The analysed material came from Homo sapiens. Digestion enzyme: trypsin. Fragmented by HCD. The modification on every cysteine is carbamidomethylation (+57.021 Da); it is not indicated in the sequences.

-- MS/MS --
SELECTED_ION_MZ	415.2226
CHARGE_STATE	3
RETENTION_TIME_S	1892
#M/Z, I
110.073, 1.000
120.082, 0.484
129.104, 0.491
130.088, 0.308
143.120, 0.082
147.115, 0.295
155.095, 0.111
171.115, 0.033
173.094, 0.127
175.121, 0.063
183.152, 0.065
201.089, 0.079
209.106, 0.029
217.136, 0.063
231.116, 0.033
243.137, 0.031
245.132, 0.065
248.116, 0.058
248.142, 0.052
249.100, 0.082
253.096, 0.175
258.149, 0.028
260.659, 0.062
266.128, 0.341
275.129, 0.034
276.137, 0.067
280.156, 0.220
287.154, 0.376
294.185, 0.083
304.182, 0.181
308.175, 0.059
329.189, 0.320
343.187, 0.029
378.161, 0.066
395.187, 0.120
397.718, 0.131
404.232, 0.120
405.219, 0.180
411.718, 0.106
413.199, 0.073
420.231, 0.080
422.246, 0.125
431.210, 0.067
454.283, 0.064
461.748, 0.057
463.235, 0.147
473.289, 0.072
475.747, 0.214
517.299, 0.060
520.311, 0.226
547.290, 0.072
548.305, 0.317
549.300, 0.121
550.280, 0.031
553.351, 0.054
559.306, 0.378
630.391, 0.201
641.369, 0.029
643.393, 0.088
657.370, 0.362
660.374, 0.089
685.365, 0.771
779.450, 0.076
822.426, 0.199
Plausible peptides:
  FRPFHHQFK - 99%
Modified residues: none
Chemical formula: C61H82N18O11
Theoretical neutral mass: 1242.6410 Da
Precursor mass error: +4.0 ppm
Share of listed intensity explained: 70%
Source protein: Protein DBF4 homolog B (DBF4B, Q8NFT6)
Order not shown by the fragments: F1-R2, P3-F4
Interpreted peaks:
mz,ion
147.115,y1
294.185,y2
422.246,y3
559.306,y4
280.156,y4++
304.182,b2
548.305,b4
685.365,b5
343.187,b5++
822.426,b6
411.718,b6++
475.747,b7++
129.104,y1-H2O
130.088,y1-NH3
404.232,y3-H2O
405.219,y3-NH3
287.154,b2-NH3
520.311,a4
657.370,a5
217.136,internal PF-CO
245.132,internal PF
248.142,internal QF-CO
266.128,internal HQ
275.129,internal HH
276.137,internal QF
413.199,internal HQF
110.073,immonium H
120.082,immonium F